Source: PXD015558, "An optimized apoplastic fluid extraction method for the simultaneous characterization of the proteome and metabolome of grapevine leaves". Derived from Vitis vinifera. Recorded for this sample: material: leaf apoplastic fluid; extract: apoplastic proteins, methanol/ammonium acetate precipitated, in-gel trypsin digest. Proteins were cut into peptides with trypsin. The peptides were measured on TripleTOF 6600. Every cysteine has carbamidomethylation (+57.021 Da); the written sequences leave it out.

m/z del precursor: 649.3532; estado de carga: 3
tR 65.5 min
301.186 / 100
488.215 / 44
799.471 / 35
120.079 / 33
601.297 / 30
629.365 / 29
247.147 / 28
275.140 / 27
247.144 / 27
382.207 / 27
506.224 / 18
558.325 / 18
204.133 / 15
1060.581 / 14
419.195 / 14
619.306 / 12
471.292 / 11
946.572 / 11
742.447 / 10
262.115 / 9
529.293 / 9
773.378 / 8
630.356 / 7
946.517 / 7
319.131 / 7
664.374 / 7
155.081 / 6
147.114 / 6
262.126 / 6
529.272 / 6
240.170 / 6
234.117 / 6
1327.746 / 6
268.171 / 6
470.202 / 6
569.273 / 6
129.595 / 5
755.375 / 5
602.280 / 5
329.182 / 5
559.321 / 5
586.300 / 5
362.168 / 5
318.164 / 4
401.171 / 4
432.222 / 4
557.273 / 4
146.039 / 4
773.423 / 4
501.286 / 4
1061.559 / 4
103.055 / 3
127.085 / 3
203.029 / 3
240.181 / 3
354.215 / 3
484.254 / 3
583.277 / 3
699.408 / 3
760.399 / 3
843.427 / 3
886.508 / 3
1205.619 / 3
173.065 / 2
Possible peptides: {"[Delta:H(2)C(2)]-TFSGSIPGINFGLASGLPGK": "85%"}
Modifications: an acetaldehyde adduct on the N-terminus
Mass error: +3.5 ppm
Intensity explained: 77%
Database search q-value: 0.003
Observed mass: 1945.038 Da
Ions assigned: imm F at 120.079 | int. PG-CO at 127.085 | y(1) at 147.114 | int. PG at 155.081 | y(2) at 204.133 | a(2) at 247.144 | int. NF at 262.115 | int. IPG at 268.171 | b(2) at 275.140 | y(3) at 301.186 | int. GLAS at 329.182 | b(3) at 362.168 | int. PGIN at 382.207 | b(4) at 419.195 | int. GINF at 432.222 | y(5) at 471.292 | b(5)-H2O at 488.215 | b(5) at 506.224 | int. PGINF at 529.272 | y(6) at 558.325 | y(6) iso1 at 559.321 | int. PGINFG at 586.300 | b(6)-H2O at 601.297 | b(6) at 619.306 | y(7) at 629.365 | y(14)++ at 664.374 | y(8) at 742.447 | b(8)-H2O at 755.375 | b(8) at 773.378 | y(9) at 799.471 | y(10) at 946.517 | y(11) at 1060.581 | y(14) at 1327.746